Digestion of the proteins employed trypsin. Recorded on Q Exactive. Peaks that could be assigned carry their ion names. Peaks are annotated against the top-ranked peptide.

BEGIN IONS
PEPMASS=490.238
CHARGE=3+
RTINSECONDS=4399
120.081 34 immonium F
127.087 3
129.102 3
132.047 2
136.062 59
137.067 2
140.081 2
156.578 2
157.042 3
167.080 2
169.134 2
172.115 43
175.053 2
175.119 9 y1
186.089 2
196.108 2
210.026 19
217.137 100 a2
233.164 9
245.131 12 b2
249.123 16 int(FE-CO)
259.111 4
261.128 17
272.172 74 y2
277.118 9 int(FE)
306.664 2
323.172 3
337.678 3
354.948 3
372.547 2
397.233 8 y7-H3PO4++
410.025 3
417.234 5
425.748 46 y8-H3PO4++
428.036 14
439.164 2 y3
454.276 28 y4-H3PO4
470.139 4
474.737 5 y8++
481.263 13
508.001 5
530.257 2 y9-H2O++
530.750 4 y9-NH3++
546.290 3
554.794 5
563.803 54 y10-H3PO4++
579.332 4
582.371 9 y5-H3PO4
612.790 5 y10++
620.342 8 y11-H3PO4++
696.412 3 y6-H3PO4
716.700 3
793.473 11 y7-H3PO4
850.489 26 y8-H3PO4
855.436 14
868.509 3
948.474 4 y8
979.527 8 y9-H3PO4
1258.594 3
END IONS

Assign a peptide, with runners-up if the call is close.
MIFEGPNKLS(+79.97)PR (near certain)